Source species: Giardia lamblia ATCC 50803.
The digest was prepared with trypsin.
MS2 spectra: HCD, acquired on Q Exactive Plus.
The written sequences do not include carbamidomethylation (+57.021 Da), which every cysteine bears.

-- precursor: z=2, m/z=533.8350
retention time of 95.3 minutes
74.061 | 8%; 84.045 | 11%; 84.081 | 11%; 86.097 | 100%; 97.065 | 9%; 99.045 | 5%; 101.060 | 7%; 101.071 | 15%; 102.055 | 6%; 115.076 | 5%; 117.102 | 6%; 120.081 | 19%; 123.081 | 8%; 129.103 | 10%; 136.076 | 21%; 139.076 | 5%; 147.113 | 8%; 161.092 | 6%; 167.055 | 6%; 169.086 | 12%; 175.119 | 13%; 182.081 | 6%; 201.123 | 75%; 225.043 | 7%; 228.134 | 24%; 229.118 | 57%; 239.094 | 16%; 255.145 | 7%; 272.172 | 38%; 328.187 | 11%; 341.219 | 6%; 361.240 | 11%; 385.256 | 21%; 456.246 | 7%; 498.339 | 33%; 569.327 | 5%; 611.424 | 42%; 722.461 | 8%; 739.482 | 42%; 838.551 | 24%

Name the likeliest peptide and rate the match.
DIVQLLIPR, secure

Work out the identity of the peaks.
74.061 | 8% [?]; 84.045 | 11% [Imm-Q-NH3]; 84.081 | 11% [?]; 86.097 | 100% [Imm-L/I]; 97.065 | 9% [?]; 99.045 | 5% [?]; 101.060 | 7% [?]; 101.071 | 15% [Imm-Q]; 102.055 | 6% [?]; 115.076 | 5% [?]; 117.102 | 6% [?]; 120.081 | 19% [?]; 123.081 | 8% [?]; 129.103 | 10% [?]; 136.076 | 21% [?]; 139.076 | 5% [?]; 147.113 | 8% [?]; 161.092 | 6% [?]; 167.055 | 6% [?]; 169.086 | 12% [?]; 175.119 | 13% [y1]; 182.081 | 6% [?]; 201.123 | 75% [a2]; 225.043 | 7% [?]; 228.134 | 24% [internal VQ]; 229.118 | 57% [b2]; 239.094 | 16% [?]; 255.145 | 7% [y2-NH3]; 272.172 | 38% [y2]; 328.187 | 11% [b3]; 341.219 | 6% [internal IVQ]; 361.240 | 11% [?]; 385.256 | 21% [y3]; 456.246 | 7% [b4]; 498.339 | 33% [y4]; 569.327 | 5% [b5]; 611.424 | 42% [y5]; 722.461 | 8% [y6-NH3]; 739.482 | 42% [y6]; 838.551 | 24% [y7]

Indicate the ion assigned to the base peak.
Peak at m/z 86.097, assigned Imm-L/I: the immonium ion of leucine or isoleucine.

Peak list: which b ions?
b2, b3, b4 and b5.

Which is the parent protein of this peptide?
Kinase, NEK (GL50803_0015953, A8BGN5, Giardia intestinalis), residues 1016 to 1024.